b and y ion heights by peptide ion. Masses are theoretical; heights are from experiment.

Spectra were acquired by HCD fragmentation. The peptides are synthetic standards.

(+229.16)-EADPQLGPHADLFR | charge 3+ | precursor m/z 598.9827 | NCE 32
1250.6641(1) y11
1025.5527(14) y9
940.4937(12) b7
912.4686(35) y8
883.4723(9) b6
855.4471(26) y7
810.9146(3) b13^2+
770.3882(32) b5
758.3944(12) y6
737.3804(6) b12^2+
680.8384(10) b11^2+
642.3297(6) b4
625.8356(39) y11^2+
623.3249(3) b10^2+
621.3355(22) y5
587.8063(6) b9^2+
550.2984(8) y4
545.2769(100) b3
513.2800(11) y9^2+
456.7379(16) y8^2+
435.2714(15) y3
430.2499(5) b2
428.2272(20) y7^2+
379.7008(15) y6^2+
359.2128(3) b1
322.1874(2) y2
175.1190(15) y1

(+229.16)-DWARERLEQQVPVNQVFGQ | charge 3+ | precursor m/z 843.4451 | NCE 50
976.0210(3) b14^2+
888.4574(3) y8
887.4573(5) b5
869.4653(3) b12^2+
821.4390(3) y14^2+
820.9390(1) b11^2+
771.4047(19) b10^2+
758.4147(10) b4
707.3754(40) b9^2+
643.3462(26) b8^2+
602.3136(19) b3
578.8249(4) b7^2+
578.2933(1) y5
531.2765(21) b2
522.2828(10) b6^2+
444.2323(5) b5^2+
379.7110(8) b4^2+
351.1663(3) y3
345.1971(100) b1
204.0979(55) y2
147.0764(70) y1

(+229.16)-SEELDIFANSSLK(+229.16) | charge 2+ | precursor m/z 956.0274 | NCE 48
1063.5509(4) b7
995.5723(1) y7
916.4825(11) b6
848.5039(3) y6
803.3984(100) b5
777.4668(2) y5
688.3715(13) b4
663.4238(5) y4
576.3918(6) y3
575.2874(53) b3
489.3598(10) y2
446.2448(54) b2
376.2757(45) y1
317.2022(50) b1

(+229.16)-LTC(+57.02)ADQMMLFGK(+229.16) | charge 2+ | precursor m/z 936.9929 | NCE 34
1530.7316(22) y11
1497.7102(8) b11
1440.6887(19) b10
1429.6840(16) y10
1293.6202(30) b9
1269.6533(9) y9
1198.6162(15) y8
1180.5363(32) b8
1083.5892(50) y7
1049.4957(39) b7
955.5306(26) y6
918.4553(41) b6
824.4902(32) y5
790.3967(100) b5
693.4497(35) y4
675.3697(16) b4
604.3326(26) b3
580.3656(70) y3
444.3019(35) b2
433.2972(77) y2
376.2757(47) y1
343.2543(72) b1

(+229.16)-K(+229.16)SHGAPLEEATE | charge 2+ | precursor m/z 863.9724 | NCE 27
1278.7571(3) b8
1149.7145(3) b7
1140.5167(4) y11
1053.4847(2) y10
939.5776(43) b5
916.4258(3) y9
868.5405(11) b4
859.4044(4) y8
811.5190(16) b3
790.4459(57) b11^2+
788.3672(31) y7
739.9220(100) b10^2+
704.4034(93) b9^2+
674.4601(6) b2
639.8821(58) b8^2+
587.4281(9) b1
578.2304(2) y5
575.3608(29) b7^2+
518.8188(7) b6^2+
320.1452(1) y3
249.1081(5) y2

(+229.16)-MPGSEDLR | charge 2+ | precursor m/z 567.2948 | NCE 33
959.4705(2) b7
846.3865(40) b6
773.3788(14) y7
731.3596(2) b5
602.3170(1) b4
515.2849(1) b3
403.2299(2) y3
361.2107(27) b1
288.2030(100) y2
175.1190(8) y1

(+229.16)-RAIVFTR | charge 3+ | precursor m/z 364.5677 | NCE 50
706.4246(3) y6
635.3875(2) y5
570.3925(7) b3
522.3035(10) y4
457.3084(18) b2
423.2350(18) y3
386.2713(17) b1
285.6999(9) b3^2+
276.1666(22) y2
229.1579(27) b2^2+
212.1212(8) y3^2+
193.6393(100) b1^2+
175.1190(100) y1

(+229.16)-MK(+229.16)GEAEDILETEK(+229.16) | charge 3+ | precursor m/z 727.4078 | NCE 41
1332.7234(2) b8
1219.6393(13) b7
1104.6123(2) b6
1076.6036(2) y7
961.5767(3) y6
904.5327(2) b4
848.4927(8) y5
787.9286(2) b10^2+
775.4901(1) b3
735.4086(14) y4
723.4073(3) b9^2+
666.8653(9) b8^2+
610.3233(100) b7^2+
606.3660(17) y3
552.8098(11) b6^2+
538.8055(6) y7^2+
505.3183(9) y2
488.2885(5) b5^2+
452.7700(14) b4^2+
388.2487(2) b3^2+
376.2757(21) y1
361.2107(5) b1
359.7379(2) b2^2+

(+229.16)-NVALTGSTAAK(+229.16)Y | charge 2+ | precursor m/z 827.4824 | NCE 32
1310.7517(27) y11
1211.6833(79) y10
1140.6462(54) y9
1115.6259(24) b10
1044.5887(22) b9
1027.5621(89) y8
973.5516(16) b8
926.5145(66) y7
872.5039(16) b7
869.4930(21) y6
785.4719(17) b6
782.4610(18) y5
736.9455(63) b11^2+
728.4504(38) b5
681.4133(26) y4
627.4027(70) b4
610.3762(33) y3
539.3391(33) y2
514.3187(100) b3
443.2816(75) b2
344.2131(71) b1

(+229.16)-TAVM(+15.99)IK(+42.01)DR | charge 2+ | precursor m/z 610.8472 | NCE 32
1046.5753(22) b7
931.5484(7) b6
890.4764(10) y7
819.4393(8) y6
761.4429(16) b5
720.3709(4) y5
648.3588(21) b4
573.3355(13) y4
501.3234(29) b3
466.2778(4) b6^2+
460.2514(5) y3
402.2550(24) b2
331.2179(31) b1
290.1459(6) y2
175.1190(100) y1

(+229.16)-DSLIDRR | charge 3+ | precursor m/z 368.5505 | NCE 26
773.4243(40) b5
658.3973(5) b4
559.3311(1) y4
545.3132(41) b3
465.2663(12) b6^2+
446.2470(6) y3
432.2292(35) b2
380.2272(51) y6^2+
345.1971(22) b1
336.7112(1) y5^2+
331.2201(8) y2
280.1692(5) y4^2+
223.6271(4) y3^2+
175.1190(20) y1
166.1137(100) y2^2+

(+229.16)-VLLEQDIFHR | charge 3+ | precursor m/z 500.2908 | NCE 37
944.4584(7) y7
927.5349(28) b6
815.4158(21) y6
812.5079(4) b5
687.3573(44) y5
684.4493(50) b4
572.3303(40) y4
555.4067(79) b3
459.2463(58) y3
442.3227(100) b2
329.2386(40) b1
312.1779(21) y2
230.1268(4) y3^2+
175.1190(66) y1

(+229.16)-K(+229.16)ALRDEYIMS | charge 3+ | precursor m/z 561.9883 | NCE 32
1334.7832(2) b7
1097.5295(1) y9
789.9575(10) b9^2+
724.4373(80) b8^2+
667.8953(100) b7^2+
586.3636(36) b6^2+
521.8423(15) b5^2+
464.3288(3) b4^2+
329.7362(1) b2^2+
294.2177(4) b1^2+
237.0903(28) y2
106.0499(14) y1

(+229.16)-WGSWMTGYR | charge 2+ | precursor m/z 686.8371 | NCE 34
1035.4919(33) b7
978.4705(21) b6
957.4247(67) y8
900.4033(14) y7
877.4228(46) b5
813.3712(15) y6
746.3823(58) b4
627.2919(11) y5
560.3030(33) b3
496.2514(10) y4
473.2710(17) b2
416.2495(90) b1
395.2037(12) y3
338.1823(5) y2
175.1190(100) y1